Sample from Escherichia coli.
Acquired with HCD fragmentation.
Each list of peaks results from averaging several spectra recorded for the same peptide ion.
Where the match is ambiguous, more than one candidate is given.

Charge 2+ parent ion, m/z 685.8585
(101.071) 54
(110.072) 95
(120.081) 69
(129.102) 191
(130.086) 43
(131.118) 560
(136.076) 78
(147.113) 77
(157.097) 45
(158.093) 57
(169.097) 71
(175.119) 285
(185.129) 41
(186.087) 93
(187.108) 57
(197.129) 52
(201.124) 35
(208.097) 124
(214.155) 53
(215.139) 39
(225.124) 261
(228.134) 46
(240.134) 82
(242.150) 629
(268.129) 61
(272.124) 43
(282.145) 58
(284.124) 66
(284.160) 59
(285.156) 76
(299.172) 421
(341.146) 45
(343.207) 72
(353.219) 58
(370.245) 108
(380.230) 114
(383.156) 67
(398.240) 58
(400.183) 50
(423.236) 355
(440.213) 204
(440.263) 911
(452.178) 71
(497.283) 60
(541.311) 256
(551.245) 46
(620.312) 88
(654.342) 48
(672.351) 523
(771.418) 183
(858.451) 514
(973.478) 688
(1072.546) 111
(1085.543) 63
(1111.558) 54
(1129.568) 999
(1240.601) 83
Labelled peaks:
1129.57  y11
440.26  y4
973.48  y9
242.15  b2
672.35  y6
858.45  y8
299.17  b3
423.24  y4-NH3
175.12  y1
225.12  b2-NH3
541.31  y5
129.10  GV-CO internal
771.42  y7
380.23  b4-H2O
1072.55  y10
370.25  a4
186.09  QG internal
620.31  y12-H2O++
1240.60  y12-NH3
285.16  QGV internal
343.21  y3
169.10  PA internal
282.15  b3-NH3
398.24  b4
187.11  SV internal
158.09  y1-NH3
101.07  Q immonium
1111.56  y11-H2O
214.16  a2
400.18  QGVD internal
654.34  y6-H2O
157.10  GV internal
272.12  GVD internal
Proposed peptides:
- LQGVDSVMTPPAR (0.99)
PTMs: none; Molecular formula: C58H99N17O19S; Theoretical neutral mass: 1369.7024 Da; Explained intensity: 78%